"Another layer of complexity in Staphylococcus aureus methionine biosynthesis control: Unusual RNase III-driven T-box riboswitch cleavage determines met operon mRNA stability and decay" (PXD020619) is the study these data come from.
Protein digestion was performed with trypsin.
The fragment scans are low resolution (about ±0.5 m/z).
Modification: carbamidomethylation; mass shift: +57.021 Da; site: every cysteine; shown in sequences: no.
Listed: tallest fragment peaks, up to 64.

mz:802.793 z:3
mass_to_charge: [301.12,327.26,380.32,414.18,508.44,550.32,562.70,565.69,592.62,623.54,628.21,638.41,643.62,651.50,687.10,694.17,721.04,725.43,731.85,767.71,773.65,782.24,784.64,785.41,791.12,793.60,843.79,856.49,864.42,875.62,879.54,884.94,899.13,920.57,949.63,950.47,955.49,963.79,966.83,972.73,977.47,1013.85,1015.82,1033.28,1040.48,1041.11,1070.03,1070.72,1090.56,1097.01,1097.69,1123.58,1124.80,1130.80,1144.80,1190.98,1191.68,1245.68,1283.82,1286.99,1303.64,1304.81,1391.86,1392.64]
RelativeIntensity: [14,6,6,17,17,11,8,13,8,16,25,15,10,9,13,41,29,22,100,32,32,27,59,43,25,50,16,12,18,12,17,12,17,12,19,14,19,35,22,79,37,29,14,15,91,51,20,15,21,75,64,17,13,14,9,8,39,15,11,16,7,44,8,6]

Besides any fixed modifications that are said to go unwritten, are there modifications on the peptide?
Yep: a heavy SILAC label on K4, a heavy SILAC label on K13 and a heavy SILAC label on K20.

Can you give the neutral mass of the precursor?
With 1.00728 as the proton mass, (m/z − 1.00728) × 3 = 2405.357 Da.

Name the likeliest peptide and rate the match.
NVIK(+8.01)EQSLLQDDK(+8.01)QIEQIIK(+8.01) (prob. 0.99)

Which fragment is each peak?
b3 (327.26); y8 2+ or b9-H2O 2+ (508.44); b5 (592.62); y10 2+ (623.54); y5 (638.41); y17 3+ (694.17); y18 3+ (731.85); y14 2+ (843.79); y7 (879.54); b15 2+ (884.94); y15-H2O 2+ (899.13); b8 (920.57); b16 2+ (949.63); y16 2+ (972.73); b17 2+ (1013.85); y8 (1015.82); y17 2+ (1040.48); b18 2+ (1070.03); y18 2+ (1097.01); y9 (1130.80); y10 (1245.68); b12 (1391.86)

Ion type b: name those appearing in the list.
b3, b5, b8, b12, b15, b16, b17 and b18.

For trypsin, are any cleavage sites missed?
No.